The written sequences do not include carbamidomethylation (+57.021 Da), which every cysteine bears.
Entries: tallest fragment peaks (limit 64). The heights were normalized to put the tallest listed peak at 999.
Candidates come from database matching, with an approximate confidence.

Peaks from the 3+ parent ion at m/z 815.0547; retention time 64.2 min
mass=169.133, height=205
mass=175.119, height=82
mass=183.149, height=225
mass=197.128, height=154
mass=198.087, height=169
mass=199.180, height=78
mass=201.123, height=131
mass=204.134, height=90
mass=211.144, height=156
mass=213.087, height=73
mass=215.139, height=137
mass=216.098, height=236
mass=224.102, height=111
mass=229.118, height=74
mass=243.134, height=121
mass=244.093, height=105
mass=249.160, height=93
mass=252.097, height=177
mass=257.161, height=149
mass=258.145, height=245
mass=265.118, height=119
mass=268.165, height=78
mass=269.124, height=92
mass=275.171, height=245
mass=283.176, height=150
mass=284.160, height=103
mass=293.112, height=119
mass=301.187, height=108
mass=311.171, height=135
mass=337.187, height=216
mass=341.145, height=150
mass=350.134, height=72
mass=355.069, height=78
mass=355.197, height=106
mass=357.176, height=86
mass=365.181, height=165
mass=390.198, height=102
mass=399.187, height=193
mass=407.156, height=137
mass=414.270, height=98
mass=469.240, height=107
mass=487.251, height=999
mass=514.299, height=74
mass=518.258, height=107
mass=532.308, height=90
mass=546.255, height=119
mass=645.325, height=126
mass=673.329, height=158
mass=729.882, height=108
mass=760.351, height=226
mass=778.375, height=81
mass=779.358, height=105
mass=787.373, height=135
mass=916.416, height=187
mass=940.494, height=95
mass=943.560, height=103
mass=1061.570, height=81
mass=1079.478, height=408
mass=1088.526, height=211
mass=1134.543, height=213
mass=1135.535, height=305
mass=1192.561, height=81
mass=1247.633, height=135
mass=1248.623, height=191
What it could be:
* AGSLPVSDFVN[Deamidated]YIYENWPDQK (fairly high)
PTMs: deamidation on N11; Molecular formula: C113H159N25O36; Calculated mass: 2442.1380 Da; Precursor error: +1.8 ppm; Explained intensity: 47%; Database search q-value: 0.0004; Protein match: Probable butyrate kinase (buk, B5Y8N0); Location: 223-243
Ion assignments:
| m/z | ion |
|---|---|
| 275.171 | y2 |
| 390.198 | y3 |
| 487.251 | y4 |
| 673.329 | y5 |
| 787.373 | y6 |
| 916.416 | y7 |
| 1079.478 | y8 |
| 1192.561 | y9 |
| 216.098 | b3 |
| 1088.526 | b11 |
| 257.161 | y2-H2O |
| 258.145 | y2-NH3 |
| 469.240 | y4-H2O |
| 198.087 | b3-H2O |
| 311.171 | b4-H2O |
| 284.160 | internal PVS |
| 341.145 | internal PDQ |
| 350.134 | internal SDF |
| 355.197 | internal GSLP |
| 399.187 | internal PVSD |
| 407.156 | internal YEN |
| 546.255 | internal PVSDF |
| 645.325 | internal PVSDFV |

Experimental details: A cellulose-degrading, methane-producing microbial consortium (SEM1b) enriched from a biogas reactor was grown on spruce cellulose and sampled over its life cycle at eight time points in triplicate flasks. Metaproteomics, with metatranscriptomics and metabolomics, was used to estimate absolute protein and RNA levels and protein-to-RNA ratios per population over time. The sample: organism: SEM1b microbial consortium (Ruminiclostridium thermocellum, Coprothermobacter proteolyticus, Methanothermobacter thermautotrophicus and others); material: cells from culture; medium: spruce cellulose medium; time: 13 h. Proteins were subjected to digestion with trypsin. Acquisition details: instrument Q Exactive, fragmentation HCD.